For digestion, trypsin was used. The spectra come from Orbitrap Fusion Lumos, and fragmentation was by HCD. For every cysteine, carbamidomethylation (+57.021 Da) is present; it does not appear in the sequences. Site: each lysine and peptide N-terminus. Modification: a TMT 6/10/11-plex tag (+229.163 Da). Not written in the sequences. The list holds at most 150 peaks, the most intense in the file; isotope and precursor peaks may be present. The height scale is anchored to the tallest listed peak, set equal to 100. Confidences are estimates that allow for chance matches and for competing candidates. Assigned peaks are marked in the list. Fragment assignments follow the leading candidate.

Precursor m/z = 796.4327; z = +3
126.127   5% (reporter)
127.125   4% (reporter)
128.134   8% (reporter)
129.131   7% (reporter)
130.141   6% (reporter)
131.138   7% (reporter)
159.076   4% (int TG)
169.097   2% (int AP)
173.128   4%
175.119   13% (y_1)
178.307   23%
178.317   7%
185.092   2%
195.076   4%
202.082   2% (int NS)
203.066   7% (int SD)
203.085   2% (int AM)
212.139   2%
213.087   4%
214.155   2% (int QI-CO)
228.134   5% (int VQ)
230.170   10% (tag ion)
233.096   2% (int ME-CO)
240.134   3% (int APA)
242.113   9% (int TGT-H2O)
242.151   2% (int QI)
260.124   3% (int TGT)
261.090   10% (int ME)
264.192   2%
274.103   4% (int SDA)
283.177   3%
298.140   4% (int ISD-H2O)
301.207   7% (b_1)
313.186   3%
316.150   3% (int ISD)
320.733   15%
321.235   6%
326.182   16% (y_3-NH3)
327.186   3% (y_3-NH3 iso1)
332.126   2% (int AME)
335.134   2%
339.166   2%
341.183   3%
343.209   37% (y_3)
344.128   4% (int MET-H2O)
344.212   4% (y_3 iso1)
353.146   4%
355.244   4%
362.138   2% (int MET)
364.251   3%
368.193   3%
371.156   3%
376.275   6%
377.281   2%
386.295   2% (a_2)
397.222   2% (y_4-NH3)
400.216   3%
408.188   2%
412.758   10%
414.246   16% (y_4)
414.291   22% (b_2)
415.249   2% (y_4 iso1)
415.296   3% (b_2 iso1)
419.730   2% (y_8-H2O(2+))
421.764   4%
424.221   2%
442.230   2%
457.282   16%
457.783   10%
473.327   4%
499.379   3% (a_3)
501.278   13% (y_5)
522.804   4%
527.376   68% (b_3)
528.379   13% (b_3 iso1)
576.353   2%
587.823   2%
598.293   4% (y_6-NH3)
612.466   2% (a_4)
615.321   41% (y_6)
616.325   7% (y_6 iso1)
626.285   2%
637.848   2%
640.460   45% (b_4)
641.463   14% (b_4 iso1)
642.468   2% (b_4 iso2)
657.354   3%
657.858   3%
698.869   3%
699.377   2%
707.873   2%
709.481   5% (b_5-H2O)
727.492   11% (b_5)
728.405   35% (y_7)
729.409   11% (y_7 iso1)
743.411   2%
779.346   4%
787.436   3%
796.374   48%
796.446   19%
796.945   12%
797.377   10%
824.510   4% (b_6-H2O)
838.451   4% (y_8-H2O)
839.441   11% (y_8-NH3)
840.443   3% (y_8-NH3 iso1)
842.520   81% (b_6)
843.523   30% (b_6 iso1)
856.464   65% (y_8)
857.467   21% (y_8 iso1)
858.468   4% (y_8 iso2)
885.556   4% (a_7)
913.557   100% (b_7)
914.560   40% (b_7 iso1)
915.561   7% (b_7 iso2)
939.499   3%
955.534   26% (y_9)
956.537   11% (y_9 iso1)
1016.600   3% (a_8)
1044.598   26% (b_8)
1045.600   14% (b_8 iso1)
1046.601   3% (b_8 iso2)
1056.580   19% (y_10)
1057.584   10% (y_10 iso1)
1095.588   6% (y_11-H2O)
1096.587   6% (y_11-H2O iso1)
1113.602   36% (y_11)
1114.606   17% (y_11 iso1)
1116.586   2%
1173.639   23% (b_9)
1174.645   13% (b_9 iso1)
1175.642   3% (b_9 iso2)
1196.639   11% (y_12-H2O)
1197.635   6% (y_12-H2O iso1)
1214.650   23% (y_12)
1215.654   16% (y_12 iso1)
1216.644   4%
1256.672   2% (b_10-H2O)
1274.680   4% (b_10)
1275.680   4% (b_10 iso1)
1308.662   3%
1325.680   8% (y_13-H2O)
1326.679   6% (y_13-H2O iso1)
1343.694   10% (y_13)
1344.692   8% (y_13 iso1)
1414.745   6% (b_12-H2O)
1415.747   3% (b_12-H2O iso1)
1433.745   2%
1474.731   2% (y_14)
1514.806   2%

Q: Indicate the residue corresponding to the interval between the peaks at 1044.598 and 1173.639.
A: The gap amounts to 129.041; the matching residue is glutamate (E) at residue mass 129.043.

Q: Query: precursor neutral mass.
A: Computed: 2386.276 Da. Method: (m/z − 1.00728) × 3.

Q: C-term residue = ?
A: Arginine (R).

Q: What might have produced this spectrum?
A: AILISDAMETGTVQINSAPAR
How sure: 0.99